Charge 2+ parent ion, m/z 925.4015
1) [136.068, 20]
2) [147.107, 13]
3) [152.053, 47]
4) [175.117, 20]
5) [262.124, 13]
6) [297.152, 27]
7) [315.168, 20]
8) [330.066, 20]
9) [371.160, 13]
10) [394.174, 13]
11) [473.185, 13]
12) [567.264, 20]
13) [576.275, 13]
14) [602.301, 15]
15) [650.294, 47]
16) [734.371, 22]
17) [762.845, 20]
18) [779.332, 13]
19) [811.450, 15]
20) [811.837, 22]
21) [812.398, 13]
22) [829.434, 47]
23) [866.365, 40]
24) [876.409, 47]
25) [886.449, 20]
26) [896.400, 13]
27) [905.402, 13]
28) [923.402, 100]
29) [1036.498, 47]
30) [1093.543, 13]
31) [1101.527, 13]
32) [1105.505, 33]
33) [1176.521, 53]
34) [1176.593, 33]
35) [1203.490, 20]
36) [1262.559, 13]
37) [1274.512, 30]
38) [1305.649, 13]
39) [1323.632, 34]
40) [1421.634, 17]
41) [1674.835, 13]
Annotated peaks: 175.12 (y1 +R), 650.29 (y5), 779.33 (y6 +E), 866.37 (y7 +S), 923.40 (y8 +G), 1203.49 (y10 +S[Phospho]L), 1274.51 (y11 +A), 811.84 (y14 2+ +SNF), 315.17 (b3 +NLS), 576.28 (b5 +NF), 1105.51 (y10-H3PO4), 1176.52 (y11-H3PO4), 762.85 (y14-H3PO4 2+), 297.15 (b3-H2O), 829.43 (b8-H3PO4), 886.45 (b9-H3PO4), 1262.56 (b12-H3PO4), 876.41 (precursor-H3PO4 2+)
Possible sequences: {"NLSNFAS[Phospho]LGSEC[Carbamidomethyl]TVDR": 0.99}
Mods: phosphorylation on S7 and carbamidomethylation on C12
Elemental formula: C72H117N22O31PS
Explained intensity: 57%
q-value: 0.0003
From protein: Glyoxalase ElbB (elbB, P0ABU5)
Residues: 100-115
Observed mass: 1848.788 Da
Order not fixed by the main ion series: N1-L2, N4-F5, S7-L8, C12-D15

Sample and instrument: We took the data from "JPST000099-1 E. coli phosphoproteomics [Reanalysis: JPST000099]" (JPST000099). Sample: Escherichia coli. The sample: extract: phosphopeptide enrichment. Peptides were generated by digestion with trypsin. Instrument = TripleTOF 5600.